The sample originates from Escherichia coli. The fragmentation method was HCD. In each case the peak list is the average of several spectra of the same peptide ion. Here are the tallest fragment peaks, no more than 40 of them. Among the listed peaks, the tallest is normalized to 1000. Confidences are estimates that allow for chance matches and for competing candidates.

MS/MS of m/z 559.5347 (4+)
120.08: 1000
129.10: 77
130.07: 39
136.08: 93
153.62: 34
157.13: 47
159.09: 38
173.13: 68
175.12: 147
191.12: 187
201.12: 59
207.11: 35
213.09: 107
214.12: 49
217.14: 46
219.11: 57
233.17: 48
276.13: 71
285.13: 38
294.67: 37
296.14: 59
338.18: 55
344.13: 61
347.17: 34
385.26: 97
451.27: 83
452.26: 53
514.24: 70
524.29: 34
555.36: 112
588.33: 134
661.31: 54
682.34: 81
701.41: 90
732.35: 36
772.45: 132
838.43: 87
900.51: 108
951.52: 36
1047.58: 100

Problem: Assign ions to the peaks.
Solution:
  175.12 y1
  338.18 y2
  451.27 y3
  588.33 y4
  294.67 y4++
  701.41 y5
  772.45 y6
  900.51 y7
  1047.58 y8
  524.29 y8++
  219.11 b2
  514.24 b5
  661.31 b6
  732.35 b7
  191.12 a2
  213.09 internal PD
  276.13 internal FQ
  285.13 internal HF
  296.14 internal ASH
  344.13 internal PDM
  347.17 internal FQA
  120.08 Imm-F
  136.08 Imm-Y

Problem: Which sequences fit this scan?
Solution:
- AFASHFAPDMLFQALHLYR (almost certain)

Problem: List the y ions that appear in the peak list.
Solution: y1, y2, y3, y4, y5, y6, y7 and y8.

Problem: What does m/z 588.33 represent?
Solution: m/z 588.33 represents y4, namely the last 4 residues (HLYR), charge 1+.

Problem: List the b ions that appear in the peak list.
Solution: b2, b5, b6 and b7.

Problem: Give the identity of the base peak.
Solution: The peak at m/z 120.08 is Imm-F: the immonium ion of phenylalanine.